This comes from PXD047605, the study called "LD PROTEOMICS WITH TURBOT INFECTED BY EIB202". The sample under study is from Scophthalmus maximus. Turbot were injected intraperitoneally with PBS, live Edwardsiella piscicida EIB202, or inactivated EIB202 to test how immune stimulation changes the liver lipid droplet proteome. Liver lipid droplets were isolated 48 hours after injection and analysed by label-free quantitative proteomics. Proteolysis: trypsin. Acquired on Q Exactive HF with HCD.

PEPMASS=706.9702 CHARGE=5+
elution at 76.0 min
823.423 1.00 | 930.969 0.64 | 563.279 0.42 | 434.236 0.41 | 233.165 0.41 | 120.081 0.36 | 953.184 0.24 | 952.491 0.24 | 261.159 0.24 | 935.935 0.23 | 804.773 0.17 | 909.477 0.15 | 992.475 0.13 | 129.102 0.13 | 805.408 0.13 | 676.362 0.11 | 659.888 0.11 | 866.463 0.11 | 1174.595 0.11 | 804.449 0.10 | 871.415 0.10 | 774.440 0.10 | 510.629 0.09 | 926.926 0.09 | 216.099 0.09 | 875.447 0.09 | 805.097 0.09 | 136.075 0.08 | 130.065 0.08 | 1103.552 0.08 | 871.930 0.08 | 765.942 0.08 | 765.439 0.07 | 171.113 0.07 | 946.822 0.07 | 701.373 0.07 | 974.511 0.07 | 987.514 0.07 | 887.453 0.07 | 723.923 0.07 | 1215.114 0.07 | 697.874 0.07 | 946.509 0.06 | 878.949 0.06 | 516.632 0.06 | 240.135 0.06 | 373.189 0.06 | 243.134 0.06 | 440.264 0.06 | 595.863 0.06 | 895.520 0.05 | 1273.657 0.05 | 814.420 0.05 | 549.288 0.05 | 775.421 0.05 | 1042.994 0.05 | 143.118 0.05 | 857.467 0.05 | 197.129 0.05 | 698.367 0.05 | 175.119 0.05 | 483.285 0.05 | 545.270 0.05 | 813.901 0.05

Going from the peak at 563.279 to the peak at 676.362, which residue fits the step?
Taking the difference yields 113.083, in agreement with leucine or isoleucine (L/I), residue mass 113.084.

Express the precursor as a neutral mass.
M = (m/z − 1.00728) × 5 = 3529.815 Da.

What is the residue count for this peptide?
A total of 30 residues.

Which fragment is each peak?
175.119 -> y1, 434.236 -> y4, 563.279 -> y5, 676.362 -> y6, 805.408 -> y7, 813.901 -> y13++, 871.415 -> y14++, 935.935 -> y15++, 992.475 -> y16++, 1042.994 -> y17++, 171.113 -> b2, 895.520 -> b8, 595.863 -> b11++, 659.888 -> b12++, 440.264 -> b12+++, 723.923 -> b13++, 774.440 -> b14++, 516.632 -> b14+++, 804.449 -> b21+++, 866.463 -> b22+++, 909.477 -> b23+++, 952.491 -> b24+++, 545.270 -> y5-H2O, 926.926 -> y15-H2O++, 765.439 -> b14-H2O++, 765.942 -> b14-NH3++, 143.118 -> a2

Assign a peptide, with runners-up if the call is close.
VAEKPELKPVVQQTLEDLQHQWEELEGTTR (confidence 99%)

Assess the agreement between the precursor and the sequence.
With a calculated m/z of 706.9683, the error comes to +2.6 ppm.